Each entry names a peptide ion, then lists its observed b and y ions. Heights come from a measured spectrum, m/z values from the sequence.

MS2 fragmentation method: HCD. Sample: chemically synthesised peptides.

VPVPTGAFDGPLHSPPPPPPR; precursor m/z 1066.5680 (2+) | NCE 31
(175.119, 17.0) "y1"
(197.128, 37.0) "b2"
(272.172, 5.0) "y2"
(296.197, 7.0) "b3"
(369.224, 9.0) "y3"
(466.277, 13.0) "y4"
(563.330, 19.0) "y5"
(622.356, 5.0) "b7"
(624.846, 7.0) "y12 2+"
(660.383, 27.0) "y6"
(755.894, 6.0) "y14 2+"
(757.436, 100.0) "y7"
(819.923, 5.0) "y16 2+"
(844.468, 31.0) "y8"
(884.451, 19.0) "b9"
(918.973, 89.0) "y18 2+"
(941.473, 5.0) "b10"
(968.507, 9.0) "y19 2+"
(981.526, 19.0) "y9"
(1017.034, 16.0) "y20 2+"
(1191.663, 7.0) "y11"
(1248.685, 57.0) "y12"
(1288.668, 10.0) "b13"
(1363.712, 10.0) "y13"
(1375.700, 15.0) "b14"
(1510.780, 14.0) "y14"
(1836.939, 10.0) "y18"

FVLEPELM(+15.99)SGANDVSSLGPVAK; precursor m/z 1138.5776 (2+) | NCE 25
(147.113, 2.0) "y1"
(218.150, 3.0) "y2"
(247.144, 10.0) "b2"
(360.228, 12.0) "b3"
(414.271, 4.0) "y4"
(471.293, 15.0) "y5"
(489.271, 14.0) "b4"
(584.377, 3.0) "y6"
(671.409, 3.0) "y7"
(715.366, 3.0) "b6"
(758.441, 9.0) "y8"
(828.450, 6.0) "b7"
(857.509, 3.0) "y9"
(894.446, 100.0) "y18 2+"
(958.967, 13.0) "y19 2+"
(972.536, 2.0) "y10"
(975.486, 5.0) "b8"
(1015.509, 13.0) "y20 2+"
(1062.518, 3.0) "b9"
(1086.579, 4.0) "y11"
(1157.616, 3.0) "y12"
(1190.576, 2.0) "b11"
(1214.638, 6.0) "y13"
(1301.670, 13.0) "y14"
(1304.619, 1.0) "b12"
(1448.705, 10.0) "y15"
(1518.714, 2.0) "b14"
(1561.789, 4.0) "y16"
(1690.832, 1.0) "y17"
(1692.779, 1.0) "b16"
(1787.884, 27.0) "y18"
(1805.863, 2.0) "b17"
(1916.927, 1.0) "y19"

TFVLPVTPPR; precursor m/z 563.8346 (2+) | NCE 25
(249.123, 33.0) "b2"
(333.700, 16.0) "y6 2+"
(348.192, 60.0) "b3"
(369.224, 5.0) "y3"
(390.242, 9.0) "y7 2+"
(461.276, 13.0) "b4"
(470.272, 3.0) "y4"
(569.341, 2.0) "y5"
(666.393, 100.0) "y6"
(779.477, 18.0) "y7"
(878.546, 17.0) "y8"

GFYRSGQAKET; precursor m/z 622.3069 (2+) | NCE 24
(120.066, 3.0) "y1"
(205.097, 3.0) "b2"
(249.108, 4.0) "y2"
(377.203, 8.0) "y3"
(448.240, 5.0) "y4"
(498.257, 13.0) "b9 2+"
(520.262, 4.0) "y9 2+"
(524.262, 3.0) "b4"
(562.778, 100.0) "b10 2+"
(668.315, 3.0) "b6"
(796.374, 15.0) "b7"
(867.411, 29.0) "b8"
(995.506, 16.0) "b9"
(1039.517, 4.0) "y9"

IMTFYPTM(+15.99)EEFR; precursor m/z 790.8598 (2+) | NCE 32
(175.119, 6.0) "y1"
(245.132, 34.0) "b2"
(322.187, 12.0) "y2"
(346.180, 21.0) "b3"
(451.230, 4.0) "y3"
(463.208, 25.0) "y7 2+"
(493.248, 2.0) "b4"
(544.740, 14.0) "y8 2+"
(580.273, 4.0) "y4"
(727.308, 3.0) "y5"
(828.356, 8.0) "y6"
(925.408, 100.0) "y7"
(1088.472, 32.0) "y8"
(1235.540, 12.0) "y9"
(1336.588, 17.0) "y10"
(1467.628, 2.0) "y11"

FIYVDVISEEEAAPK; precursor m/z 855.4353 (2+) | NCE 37
(147.113, 12.0) "y1"
(244.166, 79.0) "y2"
(261.160, 100.0) "b2"
(315.203, 31.0) "y3"
(386.240, 22.0) "y4"
(424.223, 25.0) "b3"
(515.282, 11.0) "y5"
(523.292, 3.0) "b4"
(638.318, 6.0) "b5"
(644.325, 9.0) "y6"
(737.387, 1.0) "b6"
(773.368, 6.0) "y7"
(860.400, 26.0) "y8"
(973.484, 21.0) "y9"
(1072.552, 7.0) "y10"
(1187.579, 14.0) "y11"
(1286.647, 5.0) "y12"
(1449.711, 4.0) "y13"

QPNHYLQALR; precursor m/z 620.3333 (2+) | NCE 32
(175.119, 52.0) "y1"
(226.119, 4.0) "b2"
(288.203, 10.0) "y2"
(340.162, 1.0) "b3"
(359.240, 26.0) "y3"
(450.756, 38.0) "y7 2+"
(487.299, 40.0) "y4"
(507.778, 18.0) "y8 2+"
(533.277, 2.0) "b9 2+"
(556.304, 12.0) "y9 2+"
(600.383, 91.0) "y5"
(753.368, 4.0) "b6"
(763.446, 100.0) "y6"
(900.505, 32.0) "y7"
(1014.548, 78.0) "y8"
(1065.548, 3.0) "b9"
(1111.601, 3.0) "y9"

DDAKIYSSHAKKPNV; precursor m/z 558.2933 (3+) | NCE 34
(118.086, 9.0) "y1"
(231.061, 48.0) "b2"
(232.129, 7.0) "y2"
(302.098, 9.0) "b3"
(328.708, 2.0) "y6 2+"
(329.182, 51.0) "y3"
(397.238, 28.0) "y7 2+"
(430.193, 7.0) "b4"
(440.754, 13.0) "y8 2+"
(457.277, 15.0) "y4"
(484.270, 23.0) "y9 2+"
(509.235, 15.0) "b9 2+"
(543.277, 34.0) "b5"
(544.754, 5.0) "b10 2+"
(565.801, 72.0) "y10 2+"
(585.372, 18.0) "y5"
(608.801, 3.0) "b11 2+"
(622.343, 100.0) "y11 2+"
(656.409, 31.0) "y6"
(686.391, 27.0) "y12 2+"
(706.341, 4.0) "b6"
(721.375, 2.0) "b13 2+"
(721.909, 13.0) "y13 2+"
(778.397, 4.0) "b14 2+"
(793.468, 4.0) "y7"
(880.405, 6.0) "b8"
(967.532, 4.0) "y9"

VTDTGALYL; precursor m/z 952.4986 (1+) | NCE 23
(295.165, 4.0) "y2"
(408.249, 3.0) "y3"
(417.198, 3.0) "b4"
(474.219, 4.0) "b5"
(479.286, 2.0) "y4"
(536.308, 3.0) "y5"
(545.257, 47.0) "b6"
(637.356, 5.0) "y6"
(658.341, 100.0) "b7"
(752.383, 4.0) "y7"
(821.404, 82.0) "b8"

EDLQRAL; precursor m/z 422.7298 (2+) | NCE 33
(132.102, 19.0) "y1"
(203.139, 6.0) "y2"
(245.077, 14.0) "b2"
(300.695, 4.0) "y5 2+"
(357.182, 6.0) "b6 2+"
(358.161, 1.0) "b3"
(359.240, 61.0) "y3"
(487.299, 100.0) "y4"
(600.383, 49.0) "y5"
(642.321, 2.0) "b5"
(713.358, 2.0) "b6"
(715.410, 19.0) "y6"